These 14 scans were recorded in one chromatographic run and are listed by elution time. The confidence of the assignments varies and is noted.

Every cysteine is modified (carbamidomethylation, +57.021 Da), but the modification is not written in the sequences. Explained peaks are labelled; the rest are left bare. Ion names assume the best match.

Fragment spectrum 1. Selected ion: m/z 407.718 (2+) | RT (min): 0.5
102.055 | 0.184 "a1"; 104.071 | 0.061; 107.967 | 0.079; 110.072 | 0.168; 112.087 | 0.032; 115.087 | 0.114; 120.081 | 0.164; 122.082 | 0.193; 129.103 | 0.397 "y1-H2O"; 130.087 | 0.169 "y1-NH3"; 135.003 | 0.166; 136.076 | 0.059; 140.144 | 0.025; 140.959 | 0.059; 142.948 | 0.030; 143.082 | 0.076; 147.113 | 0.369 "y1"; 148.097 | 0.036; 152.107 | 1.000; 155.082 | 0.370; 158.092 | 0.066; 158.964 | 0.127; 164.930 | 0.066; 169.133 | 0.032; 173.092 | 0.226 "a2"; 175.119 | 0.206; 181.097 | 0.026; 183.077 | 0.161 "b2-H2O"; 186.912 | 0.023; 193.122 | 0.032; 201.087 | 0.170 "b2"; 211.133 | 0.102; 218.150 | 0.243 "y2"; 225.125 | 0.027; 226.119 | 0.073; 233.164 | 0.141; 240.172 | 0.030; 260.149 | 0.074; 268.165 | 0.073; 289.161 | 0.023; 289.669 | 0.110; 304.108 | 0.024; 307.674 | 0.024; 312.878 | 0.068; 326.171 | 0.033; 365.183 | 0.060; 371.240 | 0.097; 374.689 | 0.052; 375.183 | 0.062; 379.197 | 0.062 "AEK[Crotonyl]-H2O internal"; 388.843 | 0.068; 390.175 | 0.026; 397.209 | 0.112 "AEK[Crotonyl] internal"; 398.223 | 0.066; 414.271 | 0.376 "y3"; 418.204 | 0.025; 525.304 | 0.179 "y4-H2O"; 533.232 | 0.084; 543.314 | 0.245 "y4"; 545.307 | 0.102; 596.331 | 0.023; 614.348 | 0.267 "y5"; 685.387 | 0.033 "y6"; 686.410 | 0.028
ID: EAAEK[Crotonyl]AK (confidence 0.95)
Neutral mass: 813.421 Da

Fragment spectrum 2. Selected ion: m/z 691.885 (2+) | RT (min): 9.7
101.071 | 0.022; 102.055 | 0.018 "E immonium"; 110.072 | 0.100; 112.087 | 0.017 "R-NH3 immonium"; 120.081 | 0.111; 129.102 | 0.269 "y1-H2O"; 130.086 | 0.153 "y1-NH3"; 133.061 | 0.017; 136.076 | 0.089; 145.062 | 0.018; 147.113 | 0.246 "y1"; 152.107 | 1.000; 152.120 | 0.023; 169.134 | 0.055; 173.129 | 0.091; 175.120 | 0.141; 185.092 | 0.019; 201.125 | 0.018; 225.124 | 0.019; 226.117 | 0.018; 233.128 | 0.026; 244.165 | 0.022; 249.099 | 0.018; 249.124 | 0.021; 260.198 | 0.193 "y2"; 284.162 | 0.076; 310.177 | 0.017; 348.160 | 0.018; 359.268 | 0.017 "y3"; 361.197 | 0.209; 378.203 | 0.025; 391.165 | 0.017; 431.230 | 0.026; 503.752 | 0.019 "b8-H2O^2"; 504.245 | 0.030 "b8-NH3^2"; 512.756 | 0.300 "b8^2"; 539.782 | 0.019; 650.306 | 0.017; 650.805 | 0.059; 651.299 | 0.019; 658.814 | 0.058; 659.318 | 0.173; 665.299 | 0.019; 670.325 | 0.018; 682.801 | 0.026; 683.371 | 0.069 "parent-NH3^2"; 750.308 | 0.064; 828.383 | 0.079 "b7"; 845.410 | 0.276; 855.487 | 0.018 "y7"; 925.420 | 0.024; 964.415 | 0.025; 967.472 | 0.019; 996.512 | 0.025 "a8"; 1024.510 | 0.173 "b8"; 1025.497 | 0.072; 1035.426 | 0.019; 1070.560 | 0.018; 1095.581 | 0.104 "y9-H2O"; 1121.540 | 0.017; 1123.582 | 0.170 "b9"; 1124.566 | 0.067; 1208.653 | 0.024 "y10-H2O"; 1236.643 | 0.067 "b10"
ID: RLEEEGNK[Crotonyl]VLK (confidence 0.65); or none of these (confidence 0.35)
Neutral mass: 1381.755 Da

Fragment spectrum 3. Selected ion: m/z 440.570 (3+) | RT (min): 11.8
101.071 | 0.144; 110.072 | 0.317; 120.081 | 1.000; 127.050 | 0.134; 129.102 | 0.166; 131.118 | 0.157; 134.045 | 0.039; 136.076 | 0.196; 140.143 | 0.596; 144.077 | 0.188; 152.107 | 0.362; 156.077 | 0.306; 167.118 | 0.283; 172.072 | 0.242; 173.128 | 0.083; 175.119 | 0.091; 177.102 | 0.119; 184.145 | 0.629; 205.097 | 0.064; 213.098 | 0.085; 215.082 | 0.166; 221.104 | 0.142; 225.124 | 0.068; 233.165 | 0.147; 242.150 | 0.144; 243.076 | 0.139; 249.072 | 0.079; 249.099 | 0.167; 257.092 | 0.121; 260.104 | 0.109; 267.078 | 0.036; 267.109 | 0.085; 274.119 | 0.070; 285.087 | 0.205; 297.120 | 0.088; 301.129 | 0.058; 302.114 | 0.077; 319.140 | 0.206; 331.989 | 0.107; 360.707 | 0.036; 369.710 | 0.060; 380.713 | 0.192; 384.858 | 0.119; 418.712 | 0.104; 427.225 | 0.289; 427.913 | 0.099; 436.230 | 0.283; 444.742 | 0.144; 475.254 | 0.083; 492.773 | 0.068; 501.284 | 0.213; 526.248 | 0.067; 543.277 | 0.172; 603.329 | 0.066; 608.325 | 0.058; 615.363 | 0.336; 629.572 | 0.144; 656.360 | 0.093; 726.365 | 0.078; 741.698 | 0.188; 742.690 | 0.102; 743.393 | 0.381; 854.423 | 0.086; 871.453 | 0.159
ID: unknown
Neutral mass: 1318.688 Da

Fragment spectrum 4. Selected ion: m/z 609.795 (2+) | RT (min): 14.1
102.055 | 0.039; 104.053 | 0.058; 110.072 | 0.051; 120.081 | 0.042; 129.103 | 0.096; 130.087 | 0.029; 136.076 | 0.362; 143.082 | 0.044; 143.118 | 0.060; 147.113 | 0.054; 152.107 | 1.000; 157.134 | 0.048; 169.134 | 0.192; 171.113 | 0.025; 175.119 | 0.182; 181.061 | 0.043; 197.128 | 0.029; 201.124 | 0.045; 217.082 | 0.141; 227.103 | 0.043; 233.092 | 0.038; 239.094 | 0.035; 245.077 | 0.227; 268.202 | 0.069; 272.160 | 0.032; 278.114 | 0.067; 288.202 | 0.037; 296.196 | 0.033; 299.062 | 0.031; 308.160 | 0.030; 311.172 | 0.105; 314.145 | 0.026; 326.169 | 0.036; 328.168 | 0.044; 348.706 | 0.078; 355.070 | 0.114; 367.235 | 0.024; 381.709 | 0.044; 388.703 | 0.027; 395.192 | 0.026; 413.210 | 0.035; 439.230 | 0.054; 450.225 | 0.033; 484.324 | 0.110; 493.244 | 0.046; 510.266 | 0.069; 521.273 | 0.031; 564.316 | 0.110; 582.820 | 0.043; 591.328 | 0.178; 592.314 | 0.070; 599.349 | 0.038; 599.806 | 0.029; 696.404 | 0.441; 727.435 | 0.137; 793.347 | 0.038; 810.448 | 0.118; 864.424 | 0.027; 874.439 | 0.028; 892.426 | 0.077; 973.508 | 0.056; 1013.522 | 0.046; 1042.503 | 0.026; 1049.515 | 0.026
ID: unassigned
Neutral mass: 1217.575 Da

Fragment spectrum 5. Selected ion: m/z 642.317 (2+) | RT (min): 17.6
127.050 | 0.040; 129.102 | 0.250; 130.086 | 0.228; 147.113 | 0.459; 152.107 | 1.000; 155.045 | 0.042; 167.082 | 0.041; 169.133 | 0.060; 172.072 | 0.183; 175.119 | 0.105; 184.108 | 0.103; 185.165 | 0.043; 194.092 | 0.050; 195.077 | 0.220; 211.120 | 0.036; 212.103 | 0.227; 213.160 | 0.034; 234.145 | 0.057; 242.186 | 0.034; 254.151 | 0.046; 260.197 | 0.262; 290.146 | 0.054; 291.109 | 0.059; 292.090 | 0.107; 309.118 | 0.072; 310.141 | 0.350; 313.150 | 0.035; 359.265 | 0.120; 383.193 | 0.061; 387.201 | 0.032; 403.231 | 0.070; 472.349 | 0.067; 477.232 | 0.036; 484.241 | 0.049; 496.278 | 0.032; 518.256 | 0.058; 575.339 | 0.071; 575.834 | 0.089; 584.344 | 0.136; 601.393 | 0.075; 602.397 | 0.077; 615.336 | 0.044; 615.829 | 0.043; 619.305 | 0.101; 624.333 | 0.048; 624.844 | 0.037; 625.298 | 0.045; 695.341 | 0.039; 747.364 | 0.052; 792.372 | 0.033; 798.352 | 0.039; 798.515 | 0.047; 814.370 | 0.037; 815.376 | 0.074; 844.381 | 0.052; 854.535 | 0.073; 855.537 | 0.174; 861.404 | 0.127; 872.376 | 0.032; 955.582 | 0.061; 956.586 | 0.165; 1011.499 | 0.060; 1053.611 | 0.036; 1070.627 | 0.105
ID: no reliable match
Neutral mass: 1282.619 Da

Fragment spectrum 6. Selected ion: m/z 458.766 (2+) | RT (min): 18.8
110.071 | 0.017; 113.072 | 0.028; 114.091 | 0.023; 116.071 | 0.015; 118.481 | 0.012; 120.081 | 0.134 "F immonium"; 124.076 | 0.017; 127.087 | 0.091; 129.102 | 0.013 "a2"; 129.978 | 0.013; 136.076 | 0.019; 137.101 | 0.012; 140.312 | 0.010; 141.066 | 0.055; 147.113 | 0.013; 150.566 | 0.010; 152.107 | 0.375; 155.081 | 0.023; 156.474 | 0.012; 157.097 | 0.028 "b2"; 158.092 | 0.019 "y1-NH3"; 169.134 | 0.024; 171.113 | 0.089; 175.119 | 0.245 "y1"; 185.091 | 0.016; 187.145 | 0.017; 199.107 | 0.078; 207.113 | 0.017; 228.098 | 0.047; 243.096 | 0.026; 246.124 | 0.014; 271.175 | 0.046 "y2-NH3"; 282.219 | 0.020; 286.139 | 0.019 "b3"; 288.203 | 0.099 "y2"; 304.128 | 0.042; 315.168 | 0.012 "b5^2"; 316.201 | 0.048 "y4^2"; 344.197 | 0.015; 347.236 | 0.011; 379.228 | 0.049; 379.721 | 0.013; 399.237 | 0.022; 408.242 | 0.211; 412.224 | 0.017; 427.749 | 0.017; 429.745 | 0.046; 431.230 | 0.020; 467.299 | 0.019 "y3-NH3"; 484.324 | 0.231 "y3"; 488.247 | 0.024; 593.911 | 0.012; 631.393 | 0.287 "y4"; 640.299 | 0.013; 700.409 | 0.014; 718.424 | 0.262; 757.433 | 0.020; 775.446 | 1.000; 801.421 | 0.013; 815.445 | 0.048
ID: VGEFK[Crotonyl]LR (confidence 0.75); or none of these (confidence 0.25)
Neutral mass: 915.517 Da

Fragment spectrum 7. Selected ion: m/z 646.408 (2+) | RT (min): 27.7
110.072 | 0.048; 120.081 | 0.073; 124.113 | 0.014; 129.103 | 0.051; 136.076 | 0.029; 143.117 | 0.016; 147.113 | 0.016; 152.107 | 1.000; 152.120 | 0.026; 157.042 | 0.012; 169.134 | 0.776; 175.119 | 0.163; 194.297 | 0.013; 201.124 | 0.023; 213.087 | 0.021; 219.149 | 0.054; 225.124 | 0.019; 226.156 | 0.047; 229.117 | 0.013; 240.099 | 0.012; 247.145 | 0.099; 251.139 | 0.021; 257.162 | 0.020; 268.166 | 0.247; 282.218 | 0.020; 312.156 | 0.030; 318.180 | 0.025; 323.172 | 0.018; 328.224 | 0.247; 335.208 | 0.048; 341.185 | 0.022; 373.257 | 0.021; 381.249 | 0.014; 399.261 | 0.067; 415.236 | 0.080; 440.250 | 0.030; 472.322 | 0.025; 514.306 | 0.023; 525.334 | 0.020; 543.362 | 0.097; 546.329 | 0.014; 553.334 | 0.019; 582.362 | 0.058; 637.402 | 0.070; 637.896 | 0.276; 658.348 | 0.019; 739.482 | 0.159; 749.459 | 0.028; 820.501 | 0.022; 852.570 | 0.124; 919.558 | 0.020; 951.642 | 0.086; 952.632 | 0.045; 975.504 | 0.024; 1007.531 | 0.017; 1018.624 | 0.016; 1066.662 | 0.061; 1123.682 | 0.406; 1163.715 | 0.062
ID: no reliable match
Neutral mass: 1290.801 Da

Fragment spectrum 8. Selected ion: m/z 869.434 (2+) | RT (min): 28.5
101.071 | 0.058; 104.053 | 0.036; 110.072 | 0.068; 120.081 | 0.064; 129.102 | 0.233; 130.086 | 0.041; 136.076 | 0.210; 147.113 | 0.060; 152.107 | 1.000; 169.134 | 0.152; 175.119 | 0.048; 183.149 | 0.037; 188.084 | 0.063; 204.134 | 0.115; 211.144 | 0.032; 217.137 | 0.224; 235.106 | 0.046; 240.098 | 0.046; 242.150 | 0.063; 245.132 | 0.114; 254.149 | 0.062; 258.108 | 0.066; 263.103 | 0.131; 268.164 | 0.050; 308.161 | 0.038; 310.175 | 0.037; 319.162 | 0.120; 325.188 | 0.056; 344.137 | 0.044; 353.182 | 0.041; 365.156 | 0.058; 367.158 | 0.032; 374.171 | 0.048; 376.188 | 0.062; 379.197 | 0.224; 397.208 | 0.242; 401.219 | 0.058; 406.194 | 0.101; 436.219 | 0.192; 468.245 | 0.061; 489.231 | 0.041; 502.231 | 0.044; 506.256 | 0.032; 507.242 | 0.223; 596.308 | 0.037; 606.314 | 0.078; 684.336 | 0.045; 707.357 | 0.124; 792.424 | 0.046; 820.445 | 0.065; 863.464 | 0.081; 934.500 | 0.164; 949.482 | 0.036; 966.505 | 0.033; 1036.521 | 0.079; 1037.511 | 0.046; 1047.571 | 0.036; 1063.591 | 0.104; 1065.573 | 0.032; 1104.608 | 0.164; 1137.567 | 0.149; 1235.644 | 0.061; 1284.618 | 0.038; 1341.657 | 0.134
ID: unidentified
Neutral mass: 1736.853 Da

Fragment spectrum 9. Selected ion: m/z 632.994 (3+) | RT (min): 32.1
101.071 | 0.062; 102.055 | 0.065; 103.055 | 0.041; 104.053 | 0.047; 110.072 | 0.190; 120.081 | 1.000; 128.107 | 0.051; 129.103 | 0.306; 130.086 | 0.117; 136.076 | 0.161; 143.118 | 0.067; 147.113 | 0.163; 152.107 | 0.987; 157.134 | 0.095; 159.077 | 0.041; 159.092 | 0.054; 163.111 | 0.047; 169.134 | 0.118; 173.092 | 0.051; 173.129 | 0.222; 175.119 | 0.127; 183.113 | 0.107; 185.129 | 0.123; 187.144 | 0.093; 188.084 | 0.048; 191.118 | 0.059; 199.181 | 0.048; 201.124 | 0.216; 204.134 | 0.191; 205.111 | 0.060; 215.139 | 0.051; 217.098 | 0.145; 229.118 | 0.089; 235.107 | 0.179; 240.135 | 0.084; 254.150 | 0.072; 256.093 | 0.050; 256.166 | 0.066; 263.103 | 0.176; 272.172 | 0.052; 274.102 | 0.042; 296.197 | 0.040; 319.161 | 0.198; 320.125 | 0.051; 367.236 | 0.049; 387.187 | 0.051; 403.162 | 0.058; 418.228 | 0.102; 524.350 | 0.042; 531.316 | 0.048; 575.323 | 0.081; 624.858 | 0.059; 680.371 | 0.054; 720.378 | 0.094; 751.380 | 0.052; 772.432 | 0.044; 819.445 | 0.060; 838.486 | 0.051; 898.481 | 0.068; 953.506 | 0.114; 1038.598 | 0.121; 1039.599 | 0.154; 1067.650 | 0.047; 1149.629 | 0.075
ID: not identified
Neutral mass: 1895.960 Da

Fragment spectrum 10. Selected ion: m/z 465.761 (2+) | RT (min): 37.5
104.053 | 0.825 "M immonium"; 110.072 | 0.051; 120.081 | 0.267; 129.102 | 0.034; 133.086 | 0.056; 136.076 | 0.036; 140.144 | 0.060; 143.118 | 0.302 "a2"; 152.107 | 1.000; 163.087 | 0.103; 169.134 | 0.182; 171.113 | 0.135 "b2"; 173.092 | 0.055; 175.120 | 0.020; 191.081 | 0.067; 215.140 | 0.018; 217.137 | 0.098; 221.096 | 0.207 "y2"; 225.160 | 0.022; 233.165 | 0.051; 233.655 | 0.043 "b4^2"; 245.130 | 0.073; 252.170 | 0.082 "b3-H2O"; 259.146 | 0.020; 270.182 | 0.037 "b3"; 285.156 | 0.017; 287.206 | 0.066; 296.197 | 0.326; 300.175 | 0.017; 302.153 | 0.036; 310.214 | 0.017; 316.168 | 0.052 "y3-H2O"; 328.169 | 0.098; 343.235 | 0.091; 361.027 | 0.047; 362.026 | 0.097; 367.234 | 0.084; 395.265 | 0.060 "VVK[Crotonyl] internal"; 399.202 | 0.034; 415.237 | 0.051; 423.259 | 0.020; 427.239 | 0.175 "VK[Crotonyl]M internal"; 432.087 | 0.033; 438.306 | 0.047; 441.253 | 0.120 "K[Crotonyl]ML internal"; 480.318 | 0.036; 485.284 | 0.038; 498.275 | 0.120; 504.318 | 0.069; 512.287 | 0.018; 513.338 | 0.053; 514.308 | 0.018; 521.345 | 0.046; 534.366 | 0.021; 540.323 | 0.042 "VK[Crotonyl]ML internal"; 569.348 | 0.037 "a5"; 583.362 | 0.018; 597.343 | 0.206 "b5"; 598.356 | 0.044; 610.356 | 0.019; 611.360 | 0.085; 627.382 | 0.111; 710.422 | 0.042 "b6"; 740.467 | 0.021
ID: AVVK[Crotonyl]MLMA (confidence 0.60); or none of these (confidence 0.40)
Neutral mass: 929.507 Da

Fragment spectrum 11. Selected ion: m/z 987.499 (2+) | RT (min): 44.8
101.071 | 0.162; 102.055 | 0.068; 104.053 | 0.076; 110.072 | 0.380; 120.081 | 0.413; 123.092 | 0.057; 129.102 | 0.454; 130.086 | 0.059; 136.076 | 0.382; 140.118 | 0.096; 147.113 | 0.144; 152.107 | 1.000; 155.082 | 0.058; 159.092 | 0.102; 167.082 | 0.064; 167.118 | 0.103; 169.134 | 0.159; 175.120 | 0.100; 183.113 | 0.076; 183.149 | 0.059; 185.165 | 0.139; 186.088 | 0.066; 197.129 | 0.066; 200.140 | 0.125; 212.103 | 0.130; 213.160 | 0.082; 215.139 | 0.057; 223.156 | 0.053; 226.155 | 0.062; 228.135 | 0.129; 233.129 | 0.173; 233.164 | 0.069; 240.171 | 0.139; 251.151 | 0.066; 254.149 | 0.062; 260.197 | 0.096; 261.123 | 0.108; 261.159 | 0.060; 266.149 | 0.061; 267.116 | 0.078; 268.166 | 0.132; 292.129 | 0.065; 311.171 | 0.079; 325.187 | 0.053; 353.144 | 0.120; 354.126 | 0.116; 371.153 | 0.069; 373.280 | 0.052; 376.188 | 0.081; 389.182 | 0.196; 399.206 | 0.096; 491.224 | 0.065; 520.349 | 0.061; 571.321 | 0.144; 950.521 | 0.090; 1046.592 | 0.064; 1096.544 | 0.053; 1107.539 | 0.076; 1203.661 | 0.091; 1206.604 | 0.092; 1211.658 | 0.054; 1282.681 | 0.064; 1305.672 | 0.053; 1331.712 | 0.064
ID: unidentified
Neutral mass: 1972.983 Da

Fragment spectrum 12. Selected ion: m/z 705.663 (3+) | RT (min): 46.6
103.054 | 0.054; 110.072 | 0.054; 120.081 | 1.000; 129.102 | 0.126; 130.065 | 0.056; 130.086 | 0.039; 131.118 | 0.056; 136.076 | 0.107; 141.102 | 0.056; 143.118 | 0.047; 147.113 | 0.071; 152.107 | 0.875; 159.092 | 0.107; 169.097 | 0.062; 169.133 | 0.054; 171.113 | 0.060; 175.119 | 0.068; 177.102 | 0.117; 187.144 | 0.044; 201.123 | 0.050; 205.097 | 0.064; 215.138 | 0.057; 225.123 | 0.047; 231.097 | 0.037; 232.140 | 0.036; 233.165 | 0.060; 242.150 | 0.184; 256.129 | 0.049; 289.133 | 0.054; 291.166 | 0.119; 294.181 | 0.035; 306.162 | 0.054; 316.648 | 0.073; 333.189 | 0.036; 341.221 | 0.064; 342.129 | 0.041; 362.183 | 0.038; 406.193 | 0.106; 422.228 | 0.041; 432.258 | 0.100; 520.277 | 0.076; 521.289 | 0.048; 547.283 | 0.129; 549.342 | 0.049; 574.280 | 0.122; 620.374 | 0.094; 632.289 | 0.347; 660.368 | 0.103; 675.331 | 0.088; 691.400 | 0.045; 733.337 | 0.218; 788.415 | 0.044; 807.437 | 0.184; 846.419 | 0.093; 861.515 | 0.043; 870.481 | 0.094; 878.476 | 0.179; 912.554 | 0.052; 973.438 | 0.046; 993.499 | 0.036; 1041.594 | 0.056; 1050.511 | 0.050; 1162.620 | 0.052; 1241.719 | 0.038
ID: no confident match
Neutral mass: 2113.967 Da

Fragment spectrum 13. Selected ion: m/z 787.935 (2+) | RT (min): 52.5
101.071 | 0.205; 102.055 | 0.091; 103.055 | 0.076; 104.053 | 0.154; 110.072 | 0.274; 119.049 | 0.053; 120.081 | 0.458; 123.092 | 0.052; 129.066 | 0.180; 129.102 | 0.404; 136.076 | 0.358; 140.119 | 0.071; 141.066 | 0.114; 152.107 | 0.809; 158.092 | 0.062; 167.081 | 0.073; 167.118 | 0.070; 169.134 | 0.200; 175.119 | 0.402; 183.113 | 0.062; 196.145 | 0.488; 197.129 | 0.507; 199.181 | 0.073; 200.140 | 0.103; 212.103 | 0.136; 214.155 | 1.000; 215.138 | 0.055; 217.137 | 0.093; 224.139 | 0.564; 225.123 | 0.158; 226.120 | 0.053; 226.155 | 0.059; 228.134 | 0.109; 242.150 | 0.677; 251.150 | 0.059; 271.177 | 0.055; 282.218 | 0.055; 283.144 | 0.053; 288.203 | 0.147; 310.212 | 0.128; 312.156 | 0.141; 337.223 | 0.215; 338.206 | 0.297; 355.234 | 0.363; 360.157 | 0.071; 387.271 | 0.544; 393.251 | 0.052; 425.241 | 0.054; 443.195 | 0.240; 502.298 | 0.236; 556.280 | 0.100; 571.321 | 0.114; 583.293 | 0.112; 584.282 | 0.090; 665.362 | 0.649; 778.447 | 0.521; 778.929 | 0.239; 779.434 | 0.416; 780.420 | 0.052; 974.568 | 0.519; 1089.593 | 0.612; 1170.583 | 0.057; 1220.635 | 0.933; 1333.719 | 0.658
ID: no peptide assigned
Neutral mass: 1573.855 Da

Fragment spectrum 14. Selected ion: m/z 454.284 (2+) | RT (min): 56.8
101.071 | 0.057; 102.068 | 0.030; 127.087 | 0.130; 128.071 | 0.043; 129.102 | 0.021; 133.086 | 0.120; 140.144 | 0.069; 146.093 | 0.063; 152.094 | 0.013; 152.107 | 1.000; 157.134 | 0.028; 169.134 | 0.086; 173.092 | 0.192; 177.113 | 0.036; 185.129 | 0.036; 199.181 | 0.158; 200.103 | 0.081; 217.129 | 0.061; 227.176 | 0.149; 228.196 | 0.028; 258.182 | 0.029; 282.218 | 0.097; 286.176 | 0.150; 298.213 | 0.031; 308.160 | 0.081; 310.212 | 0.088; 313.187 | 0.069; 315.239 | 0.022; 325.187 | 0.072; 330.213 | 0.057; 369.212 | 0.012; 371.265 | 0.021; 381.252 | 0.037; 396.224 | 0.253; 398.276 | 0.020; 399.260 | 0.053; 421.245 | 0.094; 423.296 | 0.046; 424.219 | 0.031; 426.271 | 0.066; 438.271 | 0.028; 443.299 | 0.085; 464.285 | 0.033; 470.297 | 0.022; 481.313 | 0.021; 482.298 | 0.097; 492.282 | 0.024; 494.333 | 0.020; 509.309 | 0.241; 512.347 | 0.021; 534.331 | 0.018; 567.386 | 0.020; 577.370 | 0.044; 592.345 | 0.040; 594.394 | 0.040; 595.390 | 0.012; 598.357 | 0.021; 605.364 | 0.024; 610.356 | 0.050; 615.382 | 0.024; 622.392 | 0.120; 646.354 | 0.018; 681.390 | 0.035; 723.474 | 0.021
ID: no peptide assigned
Neutral mass: 906.553 Da

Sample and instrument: organism=Escherichia coli. Recorded for this sample: material: whole-cell protein; genotype: wild type; extract: crotonyl-lysine peptide enrichment. The sample was digested using trypsin. These are HCD spectra acquired on Q Exactive.